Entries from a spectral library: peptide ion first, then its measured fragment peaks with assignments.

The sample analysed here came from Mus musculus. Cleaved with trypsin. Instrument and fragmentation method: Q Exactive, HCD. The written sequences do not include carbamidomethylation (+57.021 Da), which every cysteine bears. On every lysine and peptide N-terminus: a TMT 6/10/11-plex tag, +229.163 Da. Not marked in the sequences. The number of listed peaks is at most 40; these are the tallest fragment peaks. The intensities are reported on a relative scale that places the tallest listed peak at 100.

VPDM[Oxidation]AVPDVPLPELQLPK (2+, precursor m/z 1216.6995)
176.160 4
186.153 6
188.160 7
199.108 7 int PE-CO
213.087 13 int PD
227.103 19 int PE
230.170 100 cleaved tag
296.124 5
301.244 37 a1
312.156 5 int VPD
329.239 50 b1
340.187 10 int LPE
343.161 4
360.123 8 int PDM[Oxidation]
367.162 4
376.276 21 y1
431.160 9 int PDM[Oxidation]A
438.236 5
466.230 4
468.246 9 int PELQ
473.329 93 y2
502.234 5
530.229 4 int PDM[Oxidation]AV
541.319 30 b3
586.413 8 y3
624.355 6 b4-CH4SO
667.397 4
695.393 15 b5-CH4SO
759.391 6 b5
766.467 7
794.462 13 b6-CH4SO
827.557 4 y5
829.508 4
858.460 8 b6
1006.543 6 b8-CH4SO
1053.649 8 y7
1105.613 4 b9-CH4SO
1174.602 6
1200.583 6
1263.787 4 y9
Certainty: 0.99

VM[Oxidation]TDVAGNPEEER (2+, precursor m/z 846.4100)
158.092 3 y1-NH3
158.118 8
173.056 8
175.119 28 y1
175.157 3
176.160 4
186.153 6
188.160 10
227.103 9
230.170 100 cleaved tag
287.099 11
301.244 48 a1
304.162 25 y2
329.238 27 b1
356.145 4 int PEE
376.254 3
376.276 61
400.183 6
412.275 7 b2-CH4SO
433.205 10 y3
447.314 33
560.398 3
628.350 36 b4-CH4SO
642.274 7 y5-NH3
659.299 7 y5
674.441 15
727.417 9 b5-CH4SO
750.448 7
751.441 4
785.470 10
803.482 58
814.410 52 parent-CH4SO^2
829.461 50
969.517 17 b8-CH4SO
1000.468 20 y9
1033.515 3 b8
1115.497 8 y10
1299.583 15 y12-CH4SO
1470.680 8
1472.687 10
Certainty: 0.99

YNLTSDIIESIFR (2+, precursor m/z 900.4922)
110.072 13
120.081 27 imm. F
132.087 5
136.076 12 imm. Y
175.119 27 y1
186.153 8
188.159 7
190.098 9
230.170 100 cleaved tag
233.129 12
243.134 12
261.124 5
272.108 18
290.119 38
301.208 5
305.161 9 y2-NH3
343.181 9
361.191 11
365.239 15 a1
376.276 35
389.186 5
393.234 17 b1
444.302 5
479.283 9 a2
507.277 26 b2
522.304 24 y4
576.266 8
620.360 10 b3
630.365 24
671.391 9
842.519 14
876.464 11
877.518 21 y7
923.468 39 b6
983.574 5
1036.550 13 b7
1408.745 5
1642.840 9
1643.817 5
1644.856 5
Certainty: 0.99

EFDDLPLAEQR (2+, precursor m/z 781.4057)
110.072 26
116.071 6
120.081 8 imm. F
136.076 7
158.092 12 y1-NH3
175.119 33 y1
176.159 7
183.149 10 int LP-CO
186.153 6
188.160 9
211.144 9 int LP
230.170 100 cleaved tag
240.098 5
268.140 7
269.124 5
282.181 9 int PLA
286.151 15 y2-NH3
301.243 9
303.177 55 y2
329.238 14
331.217 21 a1
359.212 32 b1
376.275 17
411.224 6 int PLAE
478.286 6 a2
506.281 9 b2
592.350 6
621.307 35 b3
689.402 20
713.393 14 y6
736.334 81 b4
809.457 5 y7-NH3
826.477 54 y7
849.418 38 b5
941.505 18 y8
946.472 6 b6
1059.554 7 b7
1404.673 7
1405.677 8
1406.683 8
Certainty: 0.99

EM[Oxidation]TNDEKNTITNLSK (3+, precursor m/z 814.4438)
175.119 17
176.160 5
186.153 5
188.160 7
230.170 66 cleaved tag
271.176 5
288.203 100
331.218 17 a1
359.213 16 b1
376.276 17 y1
401.234 6
463.307 21 y2
514.318 5
576.392 6 y3
602.335 11 int DEK
672.380 10
686.860 6
690.432 10 y4
723.385 5
737.376 5
738.962 6 y9^2
742.427 19
772.363 15 b5-CH4SO
785.969 7
787.437 8
791.481 19 y5
793.110 33 parent-CH4SO^3
793.923 6
803.482 10 y10^2
806.973 6
807.468 12
889.529 19
904.567 5 y6
918.515 7
1102.592 6
1110.598 10
1111.098 17
1343.757 30
1473.834 8
1475.834 9
Certainty: 0.99

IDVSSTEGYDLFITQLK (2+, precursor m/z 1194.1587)
110.072 8
120.081 11 imm. F
136.076 16 imm. Y
173.150 3
175.119 9
176.160 3
181.097 7
183.149 3
186.153 3
188.160 12
226.082 2
226.119 15
230.170 100 cleaved tag
233.165 3
271.140 8
313.243 5
315.260 18 a1
343.254 21 b1
376.276 46 y1
386.297 6
433.297 5
458.282 77 b2
489.360 14 y2
529.355 6 a3
557.351 15 b3
600.391 5 y3-NH3
615.329 3
616.385 5 a4
617.419 8 y3
644.382 12 b4
718.470 13 y4
731.415 8 b5
741.426 6
814.453 6 b6-H2O
831.548 7 y5
933.512 2 a7
961.502 7 b7
1018.525 6 b8
1092.702 3
1296.612 8 b10
Certainty: 0.99